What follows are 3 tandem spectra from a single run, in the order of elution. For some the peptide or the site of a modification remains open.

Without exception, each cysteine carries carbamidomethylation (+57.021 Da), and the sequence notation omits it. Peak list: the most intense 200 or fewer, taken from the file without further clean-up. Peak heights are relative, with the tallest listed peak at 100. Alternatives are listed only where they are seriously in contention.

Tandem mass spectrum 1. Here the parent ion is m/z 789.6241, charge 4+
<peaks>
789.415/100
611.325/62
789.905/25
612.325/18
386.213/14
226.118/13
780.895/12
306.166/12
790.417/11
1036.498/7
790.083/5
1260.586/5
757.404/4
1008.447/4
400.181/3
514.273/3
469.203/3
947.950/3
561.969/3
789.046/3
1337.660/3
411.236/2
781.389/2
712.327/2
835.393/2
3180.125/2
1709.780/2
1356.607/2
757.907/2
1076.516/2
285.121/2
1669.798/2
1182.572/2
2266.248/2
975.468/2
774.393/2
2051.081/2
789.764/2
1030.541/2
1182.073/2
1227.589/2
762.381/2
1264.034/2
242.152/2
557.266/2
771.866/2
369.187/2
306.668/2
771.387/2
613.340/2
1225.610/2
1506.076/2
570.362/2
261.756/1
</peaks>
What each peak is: y(3)+ 386.213; y(4)+ 514.273; y(5)+ 611.325; y(5)++ 306.166; y(6)+ 774.393; y(8)+ 975.468; y(9)+ 1076.516; y(11)+ 1260.586; b(11)++ 557.266; b(12)+ 1227.589; b(15)+ 1669.798; b(15)++ 835.393; b(17)++ 947.950; y(3)-NH3+ 369.187; int. QP 226.118; int. PSTN 400.181; y(5)++ M+1 306.668; y(5)+ M+1 612.325
Possible peptides:
1. GKPPNFTGGEQNWQQPQPSTNSYPQPNR selected as M+1 (good, 90%)

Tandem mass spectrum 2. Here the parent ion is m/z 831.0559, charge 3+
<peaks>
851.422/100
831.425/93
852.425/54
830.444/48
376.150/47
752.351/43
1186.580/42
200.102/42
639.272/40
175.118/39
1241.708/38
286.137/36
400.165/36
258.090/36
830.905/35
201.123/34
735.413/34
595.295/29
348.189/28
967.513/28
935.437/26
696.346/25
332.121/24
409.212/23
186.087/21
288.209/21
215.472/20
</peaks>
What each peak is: y(1)+ 175.118; y(4)+ 595.295; y(5)+ 696.346; y(8)+ 967.513; b(6)+ 639.272; b(7)+ 752.351; b(8)+ 851.422; int. EGV 286.137; int. PCAA 400.165; b(8)+ M+1 852.425
Possible peptides:
1. THDEGVIVPCAATGDGTITYAWR selected as M+1 (good, 90%)

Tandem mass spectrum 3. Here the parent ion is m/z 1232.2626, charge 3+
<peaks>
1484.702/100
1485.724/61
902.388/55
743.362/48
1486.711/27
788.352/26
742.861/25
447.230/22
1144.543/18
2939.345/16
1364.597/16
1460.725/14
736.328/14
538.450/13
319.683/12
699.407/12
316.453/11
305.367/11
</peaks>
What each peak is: y(4)+ 447.230; y(7)+ 788.352; y(8)+ 902.388; y(13)+ 1484.702; y(13)++ 742.861; b(6)+ 736.328; b(12)+ 1364.597; y(13)++ M+1 743.362
Possible peptides:
1. YDNVLMEEAGQ[Deamidated]ILEIETFIPLMLQNPEDGQSR selected as M+1 (tentative, 40%)
2. YDN[Deamidated]VLMEEAGQILEIETFIPLMLQNPEDGQSR selected as M+1 (speculative, 15%)

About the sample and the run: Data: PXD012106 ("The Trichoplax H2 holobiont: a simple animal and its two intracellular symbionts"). The sample analysed here came from Trichoplax sp. H2. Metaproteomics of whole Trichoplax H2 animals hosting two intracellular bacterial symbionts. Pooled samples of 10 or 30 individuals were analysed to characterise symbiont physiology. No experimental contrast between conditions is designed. Sample details: material: whole animals. Proteolysis: trypsin. Instrument: Q Exactive, HCD.